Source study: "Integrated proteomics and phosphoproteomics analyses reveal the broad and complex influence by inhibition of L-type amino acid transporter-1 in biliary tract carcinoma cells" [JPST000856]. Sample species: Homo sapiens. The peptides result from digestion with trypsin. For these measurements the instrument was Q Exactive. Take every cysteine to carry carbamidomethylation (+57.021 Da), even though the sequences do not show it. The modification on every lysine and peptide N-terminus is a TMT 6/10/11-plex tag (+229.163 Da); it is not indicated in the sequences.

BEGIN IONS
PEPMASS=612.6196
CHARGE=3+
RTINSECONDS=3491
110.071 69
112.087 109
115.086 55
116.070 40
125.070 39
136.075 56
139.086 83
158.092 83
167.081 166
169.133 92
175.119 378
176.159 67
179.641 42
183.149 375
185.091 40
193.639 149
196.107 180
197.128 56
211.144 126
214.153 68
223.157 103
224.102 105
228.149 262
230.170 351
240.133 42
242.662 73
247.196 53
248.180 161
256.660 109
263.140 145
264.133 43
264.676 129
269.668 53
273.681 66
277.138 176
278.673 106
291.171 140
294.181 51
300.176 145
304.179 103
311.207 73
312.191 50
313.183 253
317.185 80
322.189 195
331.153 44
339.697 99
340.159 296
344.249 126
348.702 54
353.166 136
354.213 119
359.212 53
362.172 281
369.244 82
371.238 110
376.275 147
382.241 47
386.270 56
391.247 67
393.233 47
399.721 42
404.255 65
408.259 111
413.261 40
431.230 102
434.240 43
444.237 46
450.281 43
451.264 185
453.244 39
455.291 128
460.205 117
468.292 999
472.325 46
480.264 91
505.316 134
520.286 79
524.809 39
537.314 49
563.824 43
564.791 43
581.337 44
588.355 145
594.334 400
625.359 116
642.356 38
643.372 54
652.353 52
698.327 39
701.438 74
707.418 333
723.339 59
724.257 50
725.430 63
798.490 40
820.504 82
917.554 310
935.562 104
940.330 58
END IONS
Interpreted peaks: y1 at 175.119, y3 at 371.238, y4 at 468.292, b1 at 386.270, b1^2 at 193.639, b2^2 at 277.138, y1-NH3 at 158.092, y3-NH3 at 354.213, y4-H2O at 450.281, y4-NH3 at 451.264, y5-H3PO4 at 537.314, y6-H3PO4 at 594.334, y7-H3PO4 at 707.418, y8-H3PO4 at 820.504, y9-H3PO4 at 917.554, b2-H3PO4 at 455.291, b2-H3PO4^2 at 228.149, b3-H3PO4^2 at 278.673, b4-H3PO4 at 723.339, b4-H3PO4^2 at 362.172, internal PPV at 294.181, Imm-R-NH3 at 112.087, tag ion at 230.170
Candidate peptides:
#1 RS(ph)TS(ph)PIIGS(ph)PPVR (highly likely, 95%)
Molecular formula: C67[13C]4H126N20[15N]O29P3
Calculated mass: 1834.8348 Da
Mass error: +1.2 ppm
Share of listed intensity explained: 41%
Bonds covered: 5 of 12
From protein: Protein PAT1 homolog 1 (PATL1, Q86TB9)
Organism: Homo sapiens
Residues the ladder does not order: T3-S9, P11-V12